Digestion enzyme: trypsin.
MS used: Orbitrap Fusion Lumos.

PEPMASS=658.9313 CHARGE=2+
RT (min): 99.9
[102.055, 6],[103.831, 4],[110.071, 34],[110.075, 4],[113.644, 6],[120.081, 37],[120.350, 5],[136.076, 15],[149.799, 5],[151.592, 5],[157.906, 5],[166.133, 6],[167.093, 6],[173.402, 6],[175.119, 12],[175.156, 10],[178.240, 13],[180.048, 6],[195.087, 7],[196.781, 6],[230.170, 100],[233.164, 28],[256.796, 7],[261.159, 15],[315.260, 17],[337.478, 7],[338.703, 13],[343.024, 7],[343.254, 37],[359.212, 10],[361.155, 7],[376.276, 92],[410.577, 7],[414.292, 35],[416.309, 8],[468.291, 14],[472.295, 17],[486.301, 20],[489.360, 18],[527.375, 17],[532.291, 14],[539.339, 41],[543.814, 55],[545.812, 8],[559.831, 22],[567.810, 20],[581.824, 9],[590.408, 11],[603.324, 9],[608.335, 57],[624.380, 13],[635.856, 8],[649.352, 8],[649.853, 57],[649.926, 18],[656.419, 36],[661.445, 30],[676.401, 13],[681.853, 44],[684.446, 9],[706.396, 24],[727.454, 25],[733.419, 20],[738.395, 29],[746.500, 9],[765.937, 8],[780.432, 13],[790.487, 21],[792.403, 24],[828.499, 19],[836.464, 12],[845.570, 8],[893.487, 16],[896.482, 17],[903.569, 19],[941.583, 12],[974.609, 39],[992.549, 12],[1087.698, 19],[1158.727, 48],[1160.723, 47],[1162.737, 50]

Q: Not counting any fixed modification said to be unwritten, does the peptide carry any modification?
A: Yes, this peptide carries a TMT 6/10/11-plex tag on the N-terminus and a TMT 6/10/11-plex tag on K8.

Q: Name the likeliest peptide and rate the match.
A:
  (+229.16)-LALEATIK(+229.16), firm

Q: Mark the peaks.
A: 102.055: imm E, 230.170: whole tag, 315.260: a1, 343.254: b1, 376.276: y1, 414.292: b2, 489.360: y2, 527.375: b3, 590.408: y3, 649.926: precursor-H2O²⁺, 656.419: b4, 661.445: y4, 727.454: b5, 790.487: y5, 828.499: b6, 903.569: y6, 941.583: b7, 974.609: y7